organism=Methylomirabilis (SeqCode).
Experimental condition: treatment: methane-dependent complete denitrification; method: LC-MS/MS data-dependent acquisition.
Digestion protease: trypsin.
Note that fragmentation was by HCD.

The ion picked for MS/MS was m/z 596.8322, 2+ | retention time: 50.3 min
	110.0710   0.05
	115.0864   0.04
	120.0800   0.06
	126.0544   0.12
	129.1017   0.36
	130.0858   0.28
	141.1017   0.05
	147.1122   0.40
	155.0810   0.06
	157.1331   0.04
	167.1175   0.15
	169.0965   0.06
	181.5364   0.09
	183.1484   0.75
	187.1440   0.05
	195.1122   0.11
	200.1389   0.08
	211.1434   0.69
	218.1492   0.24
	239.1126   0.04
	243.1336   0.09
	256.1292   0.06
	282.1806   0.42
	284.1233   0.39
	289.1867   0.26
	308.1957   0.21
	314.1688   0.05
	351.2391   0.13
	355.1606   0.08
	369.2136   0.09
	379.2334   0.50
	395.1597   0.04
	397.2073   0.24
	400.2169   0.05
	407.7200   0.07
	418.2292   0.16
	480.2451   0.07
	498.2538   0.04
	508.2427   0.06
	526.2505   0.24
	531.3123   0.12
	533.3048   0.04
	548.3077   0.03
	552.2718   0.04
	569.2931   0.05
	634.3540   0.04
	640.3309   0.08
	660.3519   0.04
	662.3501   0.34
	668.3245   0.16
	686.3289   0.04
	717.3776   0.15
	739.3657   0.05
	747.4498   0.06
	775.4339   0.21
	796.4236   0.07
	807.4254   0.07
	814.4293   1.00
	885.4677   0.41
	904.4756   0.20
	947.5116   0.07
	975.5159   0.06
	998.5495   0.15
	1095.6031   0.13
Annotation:
147.1122  y1
218.1492  y2
289.1867  y3
418.2292  y4
531.3123  y5
660.3519  y6
717.3776  y7
814.4293  y8
407.7200  y8(2+)
885.4677  y9
998.5495  y10
1095.6031  y11
548.3077  y11(2+)
195.1122  b2
308.1957  b3
379.2334  b4
533.3048  b6
662.3501  b7
775.4339  b8
904.4756  b9
975.5159  b10
129.1017  y1-H2O
130.0858  y1-NH3
200.1389  y2-H2O
400.2169  y4-H2O
796.4236  y8-H2O
167.1175  a2
351.2391  a4
634.3540  a7
947.5116  a10
141.1017  internal AP-CO
155.0810  internal PG
169.0965  internal AP
183.1484  internal PL-CO
211.1434  internal PL
243.1336  internal EL
282.1806  internal PLA
284.1233  internal PGE
314.1688  internal LEA
355.1606  internal APGE
397.2073  internal PGEL
526.2505  internal PGELE
Hits:
* PPLAPGELEAAK (confidence 99%)
Modifications: none | Formula: C54H89N13O17 | Theoretical neutral mass: 1191.6499 Da | Matched intensity: 87% | Cleavages seen: 11 of 11 | Source protein: Nitrite reductase, cytochrome cd1 type (nirS, D5MIV5) | Position in protein: 35-46 | Stretches of unproven order: none